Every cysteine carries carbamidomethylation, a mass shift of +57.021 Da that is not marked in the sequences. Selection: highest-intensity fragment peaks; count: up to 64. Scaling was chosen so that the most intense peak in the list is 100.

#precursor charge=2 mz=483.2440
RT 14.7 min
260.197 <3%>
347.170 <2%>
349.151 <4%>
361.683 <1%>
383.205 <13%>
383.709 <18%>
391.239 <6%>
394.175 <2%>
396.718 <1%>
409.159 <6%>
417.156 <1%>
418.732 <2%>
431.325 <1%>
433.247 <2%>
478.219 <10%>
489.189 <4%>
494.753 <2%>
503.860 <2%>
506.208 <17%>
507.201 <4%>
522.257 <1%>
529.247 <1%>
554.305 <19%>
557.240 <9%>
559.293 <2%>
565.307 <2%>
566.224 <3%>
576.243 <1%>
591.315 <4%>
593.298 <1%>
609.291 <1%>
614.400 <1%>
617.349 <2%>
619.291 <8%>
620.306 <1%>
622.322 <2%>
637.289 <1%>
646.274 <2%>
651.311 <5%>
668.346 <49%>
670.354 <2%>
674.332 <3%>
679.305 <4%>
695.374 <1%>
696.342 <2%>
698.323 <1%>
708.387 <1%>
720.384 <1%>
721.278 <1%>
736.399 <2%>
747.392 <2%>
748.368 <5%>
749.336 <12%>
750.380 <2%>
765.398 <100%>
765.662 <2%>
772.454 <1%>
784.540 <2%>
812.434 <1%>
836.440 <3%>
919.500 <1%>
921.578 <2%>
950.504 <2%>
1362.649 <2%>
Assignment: EAPNYMIK 99%
Elemental formula: C43H68N10O13S
Theoretical neutral mass: 964.4688 Da
Precursor mass error: +4.8 ppm
Share of listed intensity explained: 65%
Measured neutral mass: 964.473 Da
Residues whose order the peaks leave open: I7-K8
Annotated peaks: 765.398 -> y6, 668.346 -> y5, 554.305 -> y4, 506.208 -> int. PNYM, 383.205 -> y6^2, 557.240 -> b5-H2O, 619.291 -> int. PNYMI, 409.159 -> int. NYM, 391.239 -> y3, 651.311 -> y5-NH3, 748.368 -> y6-NH3, 836.440 -> y7, 260.197 -> y2, 394.175 -> b4-H2O

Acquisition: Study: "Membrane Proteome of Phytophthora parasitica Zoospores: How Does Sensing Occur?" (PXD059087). Organism of origin: Phytophthora nicotianae. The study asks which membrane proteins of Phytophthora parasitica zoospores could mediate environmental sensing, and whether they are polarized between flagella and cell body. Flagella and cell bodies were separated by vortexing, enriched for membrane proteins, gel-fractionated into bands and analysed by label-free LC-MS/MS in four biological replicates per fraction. Experimental condition: material: zoospore flagella membrane fraction; time: zoospore stage; medium: V8 liquid medium, then 2% water agar for 7 days, zoospores released in water; extract: membrane-enriched (Mem-PER), SDS-PAGE gel band in-gel tryptic digest. The peptides come from proteins digested with trypsin. Instrument = timsTOF Pro.